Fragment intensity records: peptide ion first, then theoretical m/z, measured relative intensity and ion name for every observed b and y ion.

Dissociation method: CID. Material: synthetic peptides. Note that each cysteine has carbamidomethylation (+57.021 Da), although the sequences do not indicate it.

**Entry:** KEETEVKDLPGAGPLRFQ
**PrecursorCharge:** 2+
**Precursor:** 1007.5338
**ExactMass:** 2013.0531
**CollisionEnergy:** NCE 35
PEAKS
387.187;1 <b3+>
450.246;2 <y3+>
563.330;1 <y4+>
617.278;5 <b5+>
649.335;1 <b12++>
660.383;4 <y5+>
699.399;5 <y13++>
716.346;16 <b6+>
717.404;16 <y6+>
763.920;1 <y14++>
788.441;4 <y7+>
814.444;7 <y15++>
844.441;14 <b7+>
845.463;13 <y8+>
860.965;16 <b16++>
878.965;16 <y16++>
934.499;13 <b17++>
942.516;100 <y9+>
943.486;63 <y17++>
959.468;29 <b8+>
1055.600;83 <y10+>
1072.552;34 <b9+>
1169.605;2 <b10+>
1170.627;36 <y11+>
1226.626;2 <b11+>
1297.663;7 <b12+>
1298.722;29 <y12+>
1354.685;3 <b13+>
1397.790;15 <y13+>
1526.833;3 <y14+>
1627.880;3 <y15+>

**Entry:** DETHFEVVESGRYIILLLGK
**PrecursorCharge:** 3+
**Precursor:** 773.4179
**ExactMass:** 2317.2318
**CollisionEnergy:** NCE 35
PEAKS
245.077;3 <b2+>
317.218;7 <y3+>
346.124;3 <b3+>
430.302;5 <y4+>
479.219;1 <b8++>
483.183;10 <b4+>
543.386;5 <y5+>
544.863;2 <y9++>
573.374;3 <y10++>
587.257;2 <b10++>
615.767;4 <b11++>
616.890;30 <y11++>
630.252;13 <b5+>
656.471;6 <y6+>
681.411;11 <y12++>
693.818;10 <b12++>
730.945;15 <y13++>
759.294;18 <b6+>
780.480;3 <y14++>
831.892;18 <b14++>
845.001;44 <y15++>
858.363;10 <b7+>
888.434;41 <b15++>
918.535;100 <y16++>
932.618;4 <y8+>
944.976;49 <b16++>
957.431;9 <b8+>
987.065;30 <y17++>
1001.518;29 <b17++>
1037.588;28 <y18++>
1058.060;15 <b18++>
1086.474;13 <b9+>
1088.719;2 <y9+>
1102.110;1 <y19++>
1145.740;2 <y10+>
1173.506;3 <b10+>
1232.772;2 <y11+>

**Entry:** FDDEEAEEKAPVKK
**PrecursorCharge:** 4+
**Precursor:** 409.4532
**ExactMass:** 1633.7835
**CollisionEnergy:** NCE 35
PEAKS
147.113;7 <y1+>
181.460;2 <y5+++>
187.642;3 <y3++>
224.159;1 <y6+++>
236.168;7 <y4++>
263.103;15 <b2+>
267.173;2 <y7+++>
271.687;2 <y5++>
275.208;4 <y2+>
310.187;4 <y8+++>
333.866;38 <y9+++>
335.734;4 <y6++>
374.276;7 <y3+>
376.880;8 <y10+++>
378.130;11 <b3+>
400.255;31 <y7++>
419.894;4 <y11+++>
458.237;100 <y12+++>
464.777;19 <y8++>
471.329;16 <y4+>
496.900;79 <b13+++>
500.295;56 <y9++>
507.172;20 <b4+>
542.366;12 <y5+>
547.220;14 <b9++>
564.817;28 <y10++>
582.738;14 <b10++>
629.338;23 <y11++>
631.265;3 <b11++>
636.215;14 <b5+>
670.461;2 <y6+>
680.799;1 <b12++>
686.851;3 <y12++>
707.252;2 <b6+>
836.294;1 <b7+>

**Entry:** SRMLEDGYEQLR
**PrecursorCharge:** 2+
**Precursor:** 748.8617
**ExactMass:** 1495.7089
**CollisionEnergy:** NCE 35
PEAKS
244.140;3 <b2+>
288.203;1 <y2+>
375.181;2 <b3+>
416.262;11 <y3+>
476.713;1 <b8++>
488.265;3 <b4+>
541.235;2 <b9++>
545.304;4 <y4+>
605.264;2 <b10++>
617.308;15 <b5+>
661.806;3 <b11++>
705.346;2 <y11++>
708.367;6 <y5+>
732.334;93 <b6+>
765.389;100 <y6+>
789.356;2 <b7+>
880.416;19 <y7+>
952.419;6 <b8+>
1009.458;10 <y8+>
1081.462;13 <b9+>
1122.543;6 <y9+>
1209.521;7 <b10+>
1253.583;11 <y10+>
1322.604;6 <b11+>

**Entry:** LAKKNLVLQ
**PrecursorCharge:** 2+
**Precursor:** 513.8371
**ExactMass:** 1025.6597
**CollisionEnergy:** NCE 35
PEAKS
147.076;7 <y1+>
185.128;7 <b2+>
260.160;38 <y2+>
313.223;3 <b3+>
334.726;8 <b6++>
357.729;2 <y6++>
359.229;5 <y3+>
384.261;5 <b7++>
421.777;57 <y7++>
441.318;48 <b4+>
457.295;30 <y8++>
472.313;5 <y4+>
555.361;9 <b5+>
586.356;4 <y5+>
668.445;21 <b6+>
714.451;23 <y6+>
767.514;85 <b7+>
842.546;16 <y7+>
880.598;100 <b8+>
913.583;2 <y8+>

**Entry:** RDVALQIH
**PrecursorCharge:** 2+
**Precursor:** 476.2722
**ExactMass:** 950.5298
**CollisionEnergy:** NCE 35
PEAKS
156.077;43 <y1+>
255.655;1 <y4++>
269.161;14 <y2+>
272.135;3 <b2+>
342.195;3 <b6++>
371.204;3 <b3+>
397.219;4 <y3+>
398.737;4 <b7++>
442.241;9 <b4+>
510.303;2 <y4+>
555.325;16 <b5+>
680.409;3 <y6+>
683.383;43 <b6+>
795.436;2 <y7+>
796.468;100 <b7+>

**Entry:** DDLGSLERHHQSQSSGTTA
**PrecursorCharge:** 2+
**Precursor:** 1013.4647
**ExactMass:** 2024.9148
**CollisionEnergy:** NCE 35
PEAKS
512.246;1 <b9++>
523.236;2 <y6+>
580.776;2 <b10++>
601.283;2 <b6+>
644.805;4 <b11++>
648.806;1 <y12++>
651.294;3 <y7+>
688.321;3 <b12++>
713.327;2 <y13++>
730.325;5 <b7+>
738.326;10 <y8+>
752.350;12 <b13++>
769.869;3 <y14++>
795.866;7 <b14++>
813.385;8 <y15++>
839.382;7 <b15++>
841.896;9 <y16++>
866.385;6 <y9+>
867.893;10 <b16++>
886.427;19 <b8+>
898.438;100 <y17++>
918.417;10 <b17++>
955.951;55 <y18++>
968.941;15 <b18++>
1003.444;13 <y10+>
1023.485;15 <b9+>
1140.503;10 <y11+>
1160.544;37 <b10+>
1288.603;31 <b11+>
1296.604;17 <y12+>
1375.635;3 <b12+>
1425.646;3 <y13+>
1503.693;7 <b13+>

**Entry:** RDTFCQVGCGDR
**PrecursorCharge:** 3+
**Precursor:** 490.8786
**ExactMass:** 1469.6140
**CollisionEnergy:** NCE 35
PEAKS
175.119;1 <y1+>
254.103;2 <y4++>
282.613;7 <y5++>
290.146;2 <y2+>
332.148;8 <y6++>
340.645;13 <b5++>
347.167;9 <y3+>
396.177;6 <y7++>
404.674;21 <b6++>
454.208;77 <b7++>
476.192;6 <y8++>
482.719;15 <b8++>
507.198;12 <y4+>
520.251;10 <b4+>
562.734;8 <b9++>
564.219;100 <y5+>
600.250;3 <y10++>
663.288;17 <y6+>
680.282;4 <b5+>
791.346;5 <y7+>
808.341;15 <b6+>
907.409;4 <b7+>

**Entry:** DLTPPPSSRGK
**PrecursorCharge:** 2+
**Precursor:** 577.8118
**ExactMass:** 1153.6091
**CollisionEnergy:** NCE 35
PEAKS
229.118;3 <b2+>
316.180;2 <y6++>
330.166;4 <b3+>
364.706;11 <y7++>
413.233;100 <y8++>
463.756;11 <y9++>
520.298;5 <y10++>
631.352;6 <y6+>
728.405;8 <y7+>
825.458;23 <y8+>

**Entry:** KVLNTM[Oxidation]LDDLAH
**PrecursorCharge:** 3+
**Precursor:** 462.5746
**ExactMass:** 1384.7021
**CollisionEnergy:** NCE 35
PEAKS
156.077;5 <y1+>
227.114;8 <y2+>
228.171;7 <b2+>
278.676;2 <b5++>
285.630;10 <y5++>
340.198;14 <y3+>
341.255;22 <b3+>
342.172;34 <y6++>
352.194;51 <b6++>
408.736;35 <b7++>
415.689;31 <y7++>
455.225;35 <y4+>
523.763;39 <b9++>
556.345;18 <b5+>
570.252;100 <y5+>
580.305;26 <b10++>
615.824;6 <b11++>
629.311;10 <y11++>
683.336;83 <y6+>
703.381;43 <b6+>
816.465;3 <b7+>
830.371;3 <y7+>

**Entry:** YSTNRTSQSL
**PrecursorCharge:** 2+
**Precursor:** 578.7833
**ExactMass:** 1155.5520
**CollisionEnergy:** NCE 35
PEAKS
219.134;34 <y2+>
251.103;10 <b2+>
311.651;1 <b5++>
347.193;9 <y3+>
403.212;1 <y7++>
405.691;3 <b7++>
434.225;9 <y4+>
453.736;20 <y8++>
466.193;3 <b4+>
469.720;27 <b8++>
497.252;10 <y9++>
513.236;76 <b9++>
535.272;42 <y5+>
622.294;30 <b5+>
691.373;14 <y6+>
723.342;27 <b6+>
805.416;20 <y7+>
810.374;38 <b7+>
906.464;34 <y8+>
938.433;100 <b8+>
993.496;8 <y9+>
1025.465;4 <b9+>

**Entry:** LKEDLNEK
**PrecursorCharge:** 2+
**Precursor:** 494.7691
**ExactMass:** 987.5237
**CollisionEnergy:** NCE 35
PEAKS
147.113;3 <y1+>
242.186;10 <b2+>
243.632;3 <b4++>
276.155;3 <y2+>
300.174;1 <b5++>
357.195;3 <b6++>
371.229;7 <b3+>
390.198;3 <y3+>
421.716;3 <b7++>
438.227;32 <y7++>
486.256;100 <b4+>
503.282;7 <y4+>
599.340;3 <b5+>
618.309;13 <y5+>
713.383;4 <b6+>
747.352;68 <y6+>
842.425;10 <b7+>
875.447;3 <y7+>

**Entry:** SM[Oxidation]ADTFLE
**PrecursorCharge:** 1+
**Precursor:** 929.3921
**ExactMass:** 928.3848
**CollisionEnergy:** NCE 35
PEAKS
306.112;1 <b3+>
408.213;1 <y3+>
421.139;15 <b4+>
509.261;4 <y4+>
522.186;10 <b5+>
624.288;3 <y5+>
669.255;49 <b6+>
695.325;11 <y6+>
782.339;100 <b7+>